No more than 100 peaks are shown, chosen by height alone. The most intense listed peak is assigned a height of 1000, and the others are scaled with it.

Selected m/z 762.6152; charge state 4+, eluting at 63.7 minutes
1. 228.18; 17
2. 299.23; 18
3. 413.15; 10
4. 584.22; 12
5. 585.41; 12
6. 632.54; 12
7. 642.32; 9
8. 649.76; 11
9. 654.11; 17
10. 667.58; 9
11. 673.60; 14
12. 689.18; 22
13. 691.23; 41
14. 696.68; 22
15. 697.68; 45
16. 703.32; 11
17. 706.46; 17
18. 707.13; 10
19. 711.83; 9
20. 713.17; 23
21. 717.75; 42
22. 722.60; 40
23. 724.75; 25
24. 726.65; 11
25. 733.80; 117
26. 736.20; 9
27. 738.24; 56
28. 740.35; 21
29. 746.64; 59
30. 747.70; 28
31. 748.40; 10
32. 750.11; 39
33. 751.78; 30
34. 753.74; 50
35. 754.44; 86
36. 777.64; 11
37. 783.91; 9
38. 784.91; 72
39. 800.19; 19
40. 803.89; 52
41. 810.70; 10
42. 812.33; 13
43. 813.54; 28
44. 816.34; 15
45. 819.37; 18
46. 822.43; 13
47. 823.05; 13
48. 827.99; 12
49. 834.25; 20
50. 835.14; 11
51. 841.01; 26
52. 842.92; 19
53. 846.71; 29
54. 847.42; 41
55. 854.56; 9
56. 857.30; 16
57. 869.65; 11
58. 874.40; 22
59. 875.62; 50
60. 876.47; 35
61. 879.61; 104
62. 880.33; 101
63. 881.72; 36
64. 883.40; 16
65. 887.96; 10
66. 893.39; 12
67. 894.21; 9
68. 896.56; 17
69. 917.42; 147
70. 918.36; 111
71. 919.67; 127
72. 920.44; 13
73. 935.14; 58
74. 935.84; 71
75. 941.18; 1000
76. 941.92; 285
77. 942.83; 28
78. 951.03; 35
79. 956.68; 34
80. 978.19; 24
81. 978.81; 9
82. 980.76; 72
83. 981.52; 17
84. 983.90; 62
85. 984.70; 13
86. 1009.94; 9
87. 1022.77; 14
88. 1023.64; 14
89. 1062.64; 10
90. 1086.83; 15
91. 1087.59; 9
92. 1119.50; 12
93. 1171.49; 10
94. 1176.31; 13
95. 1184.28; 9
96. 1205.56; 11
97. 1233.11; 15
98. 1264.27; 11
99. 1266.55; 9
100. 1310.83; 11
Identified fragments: y14++ at 813.54; y22+++ at 879.61; y23+++ at 917.42; y24+++ at 941.18; b14++ at 847.42
Peptide: VQALVEHVKEEC[Carbamidomethyl]DRLGPGM[Oxidation]ADIC[Carbamidomethyl]KNY
Est. probability: 98%
PTMs: carbamidomethylation on C12, oxidation on M19 and carbamidomethylation on C23 | Chemical formula: C128H207N37O43S3 | Monoisotopic mass: 3046.4311 Da | Mass error: +0.2 ppm | Bond coverage: 5 of 25 | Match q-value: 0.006 | Protein match: Prosaposin (PSAP, P07602) | Protein's organism: Homo sapiens | Neutral mass: 3046.432 Da | Residues the ladder does not order: V1-Q2, V5-C12, D13-R14, L15-Y26

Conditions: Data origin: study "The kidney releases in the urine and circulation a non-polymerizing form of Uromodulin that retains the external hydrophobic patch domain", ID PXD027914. The sample under study is from Homo sapiens. Conditions of this sample: method: Orbitrap Fusion Lumos, chymotrypsin digest, CID. Protein cleavage by chymotrypsin. Ions fragmented via CID. Fragment masses are of low resolution, good to about 0.5 m/z.